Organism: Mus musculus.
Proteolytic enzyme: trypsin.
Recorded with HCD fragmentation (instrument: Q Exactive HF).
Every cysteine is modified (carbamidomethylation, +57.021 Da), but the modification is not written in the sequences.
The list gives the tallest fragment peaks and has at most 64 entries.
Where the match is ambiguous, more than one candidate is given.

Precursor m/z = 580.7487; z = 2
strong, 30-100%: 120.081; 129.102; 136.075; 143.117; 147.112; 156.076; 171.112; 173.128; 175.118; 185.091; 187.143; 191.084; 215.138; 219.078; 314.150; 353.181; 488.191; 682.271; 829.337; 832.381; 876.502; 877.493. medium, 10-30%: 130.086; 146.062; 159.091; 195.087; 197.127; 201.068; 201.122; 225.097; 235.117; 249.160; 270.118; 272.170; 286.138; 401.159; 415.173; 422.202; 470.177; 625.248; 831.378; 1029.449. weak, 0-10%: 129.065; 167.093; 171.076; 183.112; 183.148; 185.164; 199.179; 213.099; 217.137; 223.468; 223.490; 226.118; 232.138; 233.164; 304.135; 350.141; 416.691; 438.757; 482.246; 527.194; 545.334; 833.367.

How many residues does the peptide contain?
11 residues in total.

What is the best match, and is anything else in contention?
1. MSIFGHSMGGH (high)

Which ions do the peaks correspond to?
ion	m/z
imm. F	120.08
y5+	488.19
y7+	682.27
y8+	829.34
y1+	156.08
b2+	219.08
b3-H2O+	314.15
a2+	191.08
y4+	401.16
y8++	415.17
b2-H2O+	201.07
y5-H2O+	470.18
y3+	270.12
y6+	625.25
y2-H2O+	195.09
y10+	1029.45
y2+	213.10

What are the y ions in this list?
y1, y2, y3, y4, y5, y6, y7, y8 and y10.

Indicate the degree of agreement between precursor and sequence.
Calculated m/z: 580.7524; error: -6.4 ppm.

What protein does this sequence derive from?
S-formylglutathione hydrolase (Esd, Q9R0P3), residues 143 to 153.